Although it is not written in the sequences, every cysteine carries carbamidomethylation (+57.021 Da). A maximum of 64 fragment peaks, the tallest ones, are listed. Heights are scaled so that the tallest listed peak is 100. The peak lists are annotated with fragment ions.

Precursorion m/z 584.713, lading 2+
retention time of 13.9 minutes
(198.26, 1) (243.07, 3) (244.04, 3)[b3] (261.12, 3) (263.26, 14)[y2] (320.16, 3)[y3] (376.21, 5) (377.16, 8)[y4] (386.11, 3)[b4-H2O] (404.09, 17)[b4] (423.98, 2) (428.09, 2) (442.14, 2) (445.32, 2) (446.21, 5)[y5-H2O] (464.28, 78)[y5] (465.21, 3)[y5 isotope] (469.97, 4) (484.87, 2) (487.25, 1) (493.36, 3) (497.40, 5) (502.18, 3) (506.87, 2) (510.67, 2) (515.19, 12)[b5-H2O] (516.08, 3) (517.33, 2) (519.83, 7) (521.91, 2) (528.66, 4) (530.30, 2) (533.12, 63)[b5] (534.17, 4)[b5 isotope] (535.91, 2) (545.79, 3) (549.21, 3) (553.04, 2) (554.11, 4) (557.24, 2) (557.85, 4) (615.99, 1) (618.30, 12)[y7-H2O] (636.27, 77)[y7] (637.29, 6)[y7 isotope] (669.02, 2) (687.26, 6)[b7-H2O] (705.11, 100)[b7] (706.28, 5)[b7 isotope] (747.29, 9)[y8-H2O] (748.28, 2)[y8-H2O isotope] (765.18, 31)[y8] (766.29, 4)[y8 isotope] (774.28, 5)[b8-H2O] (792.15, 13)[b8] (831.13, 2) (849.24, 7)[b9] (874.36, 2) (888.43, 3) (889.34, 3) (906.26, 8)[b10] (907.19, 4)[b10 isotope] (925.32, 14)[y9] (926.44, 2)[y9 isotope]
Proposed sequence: GDACEGDSGGPF (99%)
PTMs: only the fixed ones
Share of listed intensity explained: 85%
Bonds covered: 7 of 11
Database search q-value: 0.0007
Peptide ends: one end was not made by the enzyme
Residues whose order the peaks leave open: G1-A3, G6-D7, P11-F12

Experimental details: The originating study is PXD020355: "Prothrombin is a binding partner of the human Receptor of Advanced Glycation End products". The sample was prepared from Homo sapiens. The sample: material: plasma; extract: pull-down eluate, SDS-PAGE gel band, trypsin and chymotrypsin in-gel digest; fraction: gel spot 63. The protease used was trypsin. Mass spectrometer LTQ Orbitrap, fragmentation CID. Fragment tolerance: 0.5 m/z.